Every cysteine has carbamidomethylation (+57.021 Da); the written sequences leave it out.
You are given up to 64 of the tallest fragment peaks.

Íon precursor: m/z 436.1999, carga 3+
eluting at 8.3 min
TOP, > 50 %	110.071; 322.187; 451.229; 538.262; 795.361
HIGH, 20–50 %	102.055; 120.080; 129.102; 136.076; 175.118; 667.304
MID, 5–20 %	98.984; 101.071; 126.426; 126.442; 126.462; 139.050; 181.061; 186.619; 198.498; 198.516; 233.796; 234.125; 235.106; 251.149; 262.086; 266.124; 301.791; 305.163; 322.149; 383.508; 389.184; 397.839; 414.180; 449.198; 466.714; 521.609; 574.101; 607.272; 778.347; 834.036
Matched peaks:
y_1 +R: 175.118
y_2 +F: 322.187
y_3 +E: 451.229
y_4 +S: 538.262
y_5 +E: 667.304
y_6 +Q: 795.361
y_7++ +H: 466.714
b_2 +NM(ox): 262.086
y_2-NH3: 305.163
int(LH): 251.149
int(HQ): 266.124
immonium Q: 101.071
immonium E: 102.055
immonium H: 110.071
immonium F: 120.080
Possible peptides: {"NM(ox)LHQESEFR": "99%"}
Molecular formula: C54H83N17O19S; Theoretical neutral mass: 1305.5772 Da; Precursor mass error: +0.5 ppm; Cleavages seen: 8 of 9; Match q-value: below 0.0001; Organism: Sordaria macrospora; Measured neutral mass: 1305.578 Da; Residues whose order the peaks leave open: N1-M2

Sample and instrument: organism=Sordaria macrospora. The protein sample was treated with trypsin for digestion.